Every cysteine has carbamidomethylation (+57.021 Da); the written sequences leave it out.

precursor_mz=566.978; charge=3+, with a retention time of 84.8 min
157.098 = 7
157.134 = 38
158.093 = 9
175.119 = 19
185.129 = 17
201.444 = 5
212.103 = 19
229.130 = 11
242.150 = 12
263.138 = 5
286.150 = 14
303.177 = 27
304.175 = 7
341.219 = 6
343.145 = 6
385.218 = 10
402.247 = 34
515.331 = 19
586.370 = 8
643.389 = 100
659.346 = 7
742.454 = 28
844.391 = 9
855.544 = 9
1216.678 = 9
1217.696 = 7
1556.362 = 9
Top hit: AISPNMTELVGALVGAR (0.99)
Formula: C73H127N21O23S
Monoisotopic mass: 1697.9134 Da
Matched intensity: 91%
Backbone bonds with an ion: 10 of 16
Taxon: Madurella mycetomatis
Measured neutral mass: 1697.912 Da
Order not fixed by the main ion series: A1-I2, S3-N5, M6-E8, G15-A16
Identified fragments:
157.098 = 7 <VG internal>
157.134 = 38 <a(2)>
158.093 = 9 <y(1)-NH3>
175.119 = 19 <y(1)>
185.129 = 17 <b(2)>
201.444 = 5 <n/a>
212.103 = 19 <PN internal>
229.130 = 11 <y(2)-NH3>
242.150 = 12 <GAL internal>
263.138 = 5 <n/a>
286.150 = 14 <y(3)-NH3>
303.177 = 27 <y(3)>
304.175 = 7 <n/a>
341.219 = 6 <LVGA internal>
343.145 = 6 <PNM internal>
385.218 = 10 <y(4)-NH3>
402.247 = 34 <y(4)>
515.331 = 19 <y(5)>
586.370 = 8 <y(6)>
643.389 = 100 <y(7)>
659.346 = 7 <n/a>
742.454 = 28 <y(8)>
844.391 = 9 <b(8)>
855.544 = 9 <y(9)>
1216.678 = 9 <y(12)>
1217.696 = 7 <n/a>
1556.362 = 9 <n/a>

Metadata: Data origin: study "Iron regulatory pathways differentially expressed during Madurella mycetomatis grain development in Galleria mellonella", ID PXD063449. The biological source of the sample is Madurella mycetomatis. Experimental condition: strain: MM55; material: mycelia; treatment: iron limitation; time: 7 days; medium: iron-deplete yeast nitrogen base with glucose and glutamine, pH 6.5; extract: SDS lysate, FASP tryptic digest. Digestion: trypsin. Instrument and fragmentation method: Q Exactive, HCD.